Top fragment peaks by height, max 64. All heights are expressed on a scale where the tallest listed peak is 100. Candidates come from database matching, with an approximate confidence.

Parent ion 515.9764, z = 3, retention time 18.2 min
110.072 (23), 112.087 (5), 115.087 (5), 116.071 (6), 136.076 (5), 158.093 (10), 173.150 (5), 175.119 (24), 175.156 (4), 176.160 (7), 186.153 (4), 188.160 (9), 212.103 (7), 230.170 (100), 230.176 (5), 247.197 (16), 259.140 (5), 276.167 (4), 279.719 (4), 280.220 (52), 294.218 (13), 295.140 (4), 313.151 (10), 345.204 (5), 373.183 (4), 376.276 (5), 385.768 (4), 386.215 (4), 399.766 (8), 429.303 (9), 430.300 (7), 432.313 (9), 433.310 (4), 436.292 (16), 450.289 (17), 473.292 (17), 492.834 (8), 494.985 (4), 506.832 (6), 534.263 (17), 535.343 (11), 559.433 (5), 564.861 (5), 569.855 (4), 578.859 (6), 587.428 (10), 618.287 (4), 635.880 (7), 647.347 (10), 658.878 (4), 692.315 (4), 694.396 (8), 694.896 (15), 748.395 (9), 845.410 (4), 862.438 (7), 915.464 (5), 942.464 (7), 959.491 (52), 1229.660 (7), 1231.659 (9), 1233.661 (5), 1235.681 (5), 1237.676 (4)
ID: [TMT6plex]-K[TMT6plex]PNTLGSNTR
Est. probability: 0.99
Modifications: a TMT 6/10/11-plex tag on the N-terminus and a TMT 6/10/11-plex tag on K1; Molecular formula: C60[13C]8H118N18[15N]2O20; Error: +2.2 ppm; Cleavages seen: 9 of 9; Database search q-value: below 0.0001; Neutral mass: 1544.907 Da
Labelled peaks: 175.119 y1 | 276.167 y2 | 534.263 y5 | 647.347 y6 | 748.395 y7 | 862.438 y8 | 959.491 y9 | 587.428 b1 | 294.218 b1++ | 399.766 b3++ | 450.289 b4++ | 506.832 b5++ | 535.343 b6++ | 578.859 b7++ | 635.880 b8++ | 158.093 y1-NH3 | 259.140 y2-NH3 | 373.183 y3-NH3 | 845.410 y8-NH3 | 942.464 y9-NH3 | 569.855 b7-H2O++ | 559.433 a1 | 295.140 int PNT-H2O | 313.151 int PNT | 112.087 imm R-NH3 | 230.170 cleaved tag

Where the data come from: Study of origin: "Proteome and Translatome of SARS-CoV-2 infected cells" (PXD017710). Sample origin: Homo sapiens. Sample conditions: run type: fraction series; material: cells; fraction: 7. The sample was digested using trypsin. Instrument: Q Exactive HF, HCD.